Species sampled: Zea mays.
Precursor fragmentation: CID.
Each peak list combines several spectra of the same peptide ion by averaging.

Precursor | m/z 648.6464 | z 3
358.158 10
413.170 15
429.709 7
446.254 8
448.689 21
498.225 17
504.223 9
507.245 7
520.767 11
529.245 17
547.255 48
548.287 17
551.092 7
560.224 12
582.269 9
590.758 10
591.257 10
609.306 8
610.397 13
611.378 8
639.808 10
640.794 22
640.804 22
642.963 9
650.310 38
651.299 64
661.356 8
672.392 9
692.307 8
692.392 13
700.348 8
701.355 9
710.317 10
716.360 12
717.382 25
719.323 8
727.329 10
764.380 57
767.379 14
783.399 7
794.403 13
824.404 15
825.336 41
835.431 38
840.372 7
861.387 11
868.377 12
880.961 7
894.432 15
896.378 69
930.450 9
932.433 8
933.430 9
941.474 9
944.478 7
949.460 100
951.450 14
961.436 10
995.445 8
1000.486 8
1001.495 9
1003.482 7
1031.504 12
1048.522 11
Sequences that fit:
  HGAPPSYDAVNALFEAER - confident
Modifications: none | Formula: C86H126N24O28 | Monoisotopic mass: 1942.9173 Da | Residues the ladder does not order: H1-S6, E15-R18
Fragment ions:
358.158 10 n/a
413.170 15 b8 2+
429.709 7 n/a
446.254 8 n/a
448.689 21 b9 2+
498.225 17 b10 2+
504.223 9 y4
507.245 7 n/a
520.767 11 n/a
529.245 17 b6-H2O
547.255 48 b6
548.287 17 n/a
551.092 7 n/a
560.224 12 internal-PPSYD
582.269 9 n/a
590.758 10 b12 2+
591.257 10 b12 2+ iso1
609.306 8 n/a
610.397 13 n/a
611.378 8 n/a
639.808 10 n/a
640.794 22 n/a
640.804 22 n/a
642.963 9 prec-NH3 3+
650.310 38 n/a
651.299 64 y5
661.356 8 n/a
672.392 9 n/a
692.307 8 b7-H2O
692.392 13 n/a
700.348 8 n/a
701.355 9 n/a
710.317 10 b7
716.360 12 n/a
717.382 25 n/a
719.323 8 n/a
727.329 10 n/a
764.380 57 y6
767.379 14 n/a
783.399 7 n/a
794.403 13 n/a
824.404 15 n/a
825.336 41 b8
835.431 38 y7
840.372 7 n/a
861.387 11 n/a
868.377 12 a9
880.961 7 n/a
894.432 15 n/a
896.378 69 b9
930.450 9 n/a
932.433 8 y8-NH3
933.430 9 y8-NH3 iso1
941.474 9 n/a
944.478 7 n/a
949.460 100 y8
951.450 14 n/a
961.436 10 n/a
995.445 8 b10
1000.486 8 n/a
1001.495 9 n/a
1003.482 7 n/a
1031.504 12 y9-NH3
1048.522 11 y9